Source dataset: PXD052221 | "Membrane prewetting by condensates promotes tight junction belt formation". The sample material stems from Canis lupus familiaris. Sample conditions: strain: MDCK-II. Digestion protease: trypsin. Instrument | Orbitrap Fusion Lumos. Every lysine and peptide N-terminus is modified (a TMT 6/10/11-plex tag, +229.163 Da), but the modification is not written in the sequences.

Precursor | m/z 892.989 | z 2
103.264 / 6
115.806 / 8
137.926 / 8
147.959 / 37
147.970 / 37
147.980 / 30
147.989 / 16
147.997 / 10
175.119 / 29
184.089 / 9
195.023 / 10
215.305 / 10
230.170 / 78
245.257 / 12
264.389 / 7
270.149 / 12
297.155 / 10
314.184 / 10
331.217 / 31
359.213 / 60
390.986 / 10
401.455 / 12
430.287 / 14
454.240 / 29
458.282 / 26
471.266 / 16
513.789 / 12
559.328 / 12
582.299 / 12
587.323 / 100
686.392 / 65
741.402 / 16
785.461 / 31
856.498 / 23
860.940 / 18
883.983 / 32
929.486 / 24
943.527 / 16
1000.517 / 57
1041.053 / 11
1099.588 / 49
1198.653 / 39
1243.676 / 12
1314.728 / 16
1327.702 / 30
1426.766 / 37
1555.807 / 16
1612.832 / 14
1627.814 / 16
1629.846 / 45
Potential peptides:
1) EVEVVASTAAGAPAQR | 99%
Chemical formula: C73[13C]4H130N21[15N]O26
Calculated mass: 1783.9631 Da
Cleavages seen: 11 of 15
Source protein: KN motif and ankyrin repeat domain-containing protein 2 (KANK2, A0A8P0SLD5)
Taxon: Canis lupus
Neutral mass: 1783.963 Da
Residues whose order the peaks leave open: A9-G11, P13-Q15
Marked peaks: 175.119 (y1), 230.170 (whole tag), 297.155 (internal PAQ), 331.217 (a1), 359.213 (b1), 430.287 (a2), 454.240 (y4-NH3), 458.282 (b2), 471.266 (y4), 559.328 (a3), 582.299 (y6-NH3), 587.323 (b3), 686.392 (b4), 741.402 (y8), 785.461 (b5), 856.498 (b6), 883.983 (prec-H2O++), 929.486 (y10), 943.527 (b7), 1000.517 (y11), 1099.588 (y12), 1198.653 (y13), 1243.676 (b11), 1327.702 (y14), 1426.766 (y15)